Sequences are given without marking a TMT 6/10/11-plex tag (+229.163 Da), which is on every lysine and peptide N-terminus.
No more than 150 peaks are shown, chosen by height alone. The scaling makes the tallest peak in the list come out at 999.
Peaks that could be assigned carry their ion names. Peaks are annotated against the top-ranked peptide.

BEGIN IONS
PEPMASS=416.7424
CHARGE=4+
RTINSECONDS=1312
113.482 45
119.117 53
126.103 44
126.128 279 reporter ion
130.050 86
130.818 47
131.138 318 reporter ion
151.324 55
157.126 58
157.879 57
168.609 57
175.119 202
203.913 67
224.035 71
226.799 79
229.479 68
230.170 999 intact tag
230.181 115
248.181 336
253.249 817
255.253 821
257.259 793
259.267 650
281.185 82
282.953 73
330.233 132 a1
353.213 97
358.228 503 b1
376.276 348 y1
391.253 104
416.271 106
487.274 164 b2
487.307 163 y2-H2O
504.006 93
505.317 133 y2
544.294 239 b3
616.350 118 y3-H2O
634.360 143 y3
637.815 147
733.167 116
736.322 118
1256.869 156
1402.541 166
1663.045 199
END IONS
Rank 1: QEGEKEEK
Chance of being right: 99%
Modified residues: only the fixed ones | Elemental formula: C63[13C]12H125N14[15N]3O24 | Calculated mass: 1662.9397 Da | Mass error: +0.5 ppm | Matched intensity: 37% | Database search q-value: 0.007 | Neutral mass: 1662.940 Da | Order not fixed by the main ion series: E4-K5

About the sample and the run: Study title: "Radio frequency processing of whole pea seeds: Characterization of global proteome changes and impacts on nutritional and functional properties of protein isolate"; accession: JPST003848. The biological material was derived from Lathyrus oleraceus subsp. oleraceus. Proteolysis was carried out with trypsin. Recorded on Q Exactive.